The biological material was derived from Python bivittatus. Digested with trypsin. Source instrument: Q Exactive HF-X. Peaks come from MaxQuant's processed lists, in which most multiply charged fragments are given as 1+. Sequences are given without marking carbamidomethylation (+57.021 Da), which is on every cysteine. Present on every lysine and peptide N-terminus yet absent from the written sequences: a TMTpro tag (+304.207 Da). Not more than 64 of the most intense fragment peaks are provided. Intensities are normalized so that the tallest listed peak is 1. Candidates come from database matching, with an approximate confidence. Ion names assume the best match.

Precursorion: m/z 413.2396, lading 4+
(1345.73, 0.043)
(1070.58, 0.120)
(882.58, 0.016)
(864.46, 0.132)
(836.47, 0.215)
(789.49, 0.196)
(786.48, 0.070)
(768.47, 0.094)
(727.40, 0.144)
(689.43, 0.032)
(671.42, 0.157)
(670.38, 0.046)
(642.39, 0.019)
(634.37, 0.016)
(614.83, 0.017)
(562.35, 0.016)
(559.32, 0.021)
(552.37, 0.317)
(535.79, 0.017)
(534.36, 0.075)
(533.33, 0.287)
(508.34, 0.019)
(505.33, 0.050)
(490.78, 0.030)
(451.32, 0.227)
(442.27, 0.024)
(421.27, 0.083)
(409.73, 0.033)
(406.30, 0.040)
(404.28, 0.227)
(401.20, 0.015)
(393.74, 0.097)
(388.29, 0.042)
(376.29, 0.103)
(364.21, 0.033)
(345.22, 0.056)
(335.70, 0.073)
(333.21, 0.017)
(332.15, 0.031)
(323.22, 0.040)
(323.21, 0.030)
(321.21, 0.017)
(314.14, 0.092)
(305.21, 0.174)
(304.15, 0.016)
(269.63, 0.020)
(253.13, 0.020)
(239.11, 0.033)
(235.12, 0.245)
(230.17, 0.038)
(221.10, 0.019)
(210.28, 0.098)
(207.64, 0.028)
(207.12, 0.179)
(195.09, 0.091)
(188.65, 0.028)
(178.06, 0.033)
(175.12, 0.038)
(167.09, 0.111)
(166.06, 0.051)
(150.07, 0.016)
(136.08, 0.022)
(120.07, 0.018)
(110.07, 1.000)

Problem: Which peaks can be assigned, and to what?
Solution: 451.32: y1 +K, 552.37: y2 +T, 689.43: y3 +H, 345.22: y3++, 786.48: y4 +P, 393.74: y4++, 490.78: y6++ +GH, 559.32: y7++ +H, 404.28: b1 +V, 533.33: b2 +E, 670.38: b3 +H, 335.70: b3++, 727.40: b4 +G, 364.21: b4++, 864.46: b5 +H, 534.36: y2-H2O, 671.42: y3-H2O, 768.47: y4-H2O, 614.83: y8-H2O++, 376.29: a1, 505.33: a2, 642.39: a3, 836.47: a5, 167.09: int HG-CO, 195.09: int HG, 207.12: int HP-CO, 221.10: int HT-H2O, 235.12: int HP, 239.11: int HT, 332.15: int HGH, 110.07: imm H, 305.21: whole tag

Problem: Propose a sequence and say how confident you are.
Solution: VEHGHPHTK (firm, 99%)

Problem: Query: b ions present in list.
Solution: b1, b2, b3, b4 and b5.

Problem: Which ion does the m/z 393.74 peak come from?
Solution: At m/z 393.74: y4++, corresponding to the last 4 residues (PHTK), charge 2+.

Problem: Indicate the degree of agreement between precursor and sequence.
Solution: Theoretical m/z 413.2396; mass error -0.1 ppm.